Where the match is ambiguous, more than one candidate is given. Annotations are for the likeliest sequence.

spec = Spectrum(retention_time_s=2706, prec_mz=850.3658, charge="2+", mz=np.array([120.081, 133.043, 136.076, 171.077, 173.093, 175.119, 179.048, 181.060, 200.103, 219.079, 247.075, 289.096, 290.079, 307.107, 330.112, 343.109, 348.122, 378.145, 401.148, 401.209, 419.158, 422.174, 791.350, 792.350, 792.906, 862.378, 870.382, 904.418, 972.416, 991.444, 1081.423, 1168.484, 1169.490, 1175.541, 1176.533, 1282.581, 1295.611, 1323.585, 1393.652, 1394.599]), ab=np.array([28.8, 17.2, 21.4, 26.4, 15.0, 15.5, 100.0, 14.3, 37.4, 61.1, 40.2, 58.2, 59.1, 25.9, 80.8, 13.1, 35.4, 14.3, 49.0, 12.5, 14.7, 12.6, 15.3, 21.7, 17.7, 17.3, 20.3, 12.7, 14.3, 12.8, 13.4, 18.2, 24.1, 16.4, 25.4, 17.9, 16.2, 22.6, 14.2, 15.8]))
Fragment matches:
179.048	y1
307.107	y2
378.145	y3
1168.484	y11
247.075	b2
348.122	b3
419.158	b4
870.382	b9
289.096	y2-H2O
290.079	y2-NH3
330.112	b3-H2O
401.148	b4-H2O
219.079	a2
173.093	int TA
200.103	int AQ
120.081	imm. F
133.043	imm. C(cam)
1169.490	y11 isotope
Best match: DMTALSGGHTFGFAQC(+57.02), very high
Observed mass: 1698.717 Da; Residues the ladder does not order: D1-M2, S6-H9, T10-F13

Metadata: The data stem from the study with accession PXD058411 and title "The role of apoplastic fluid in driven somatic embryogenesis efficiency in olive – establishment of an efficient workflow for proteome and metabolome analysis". Sample organism: Olea europaea subsp. europaea. Recorded for this sample: strain: cultivar Galega vulgar, embryogenic line; material: conditioned culture medium (secretome). For digestion, trypsin was used. What were the spectra measured on? Orbitrap Exploris 240.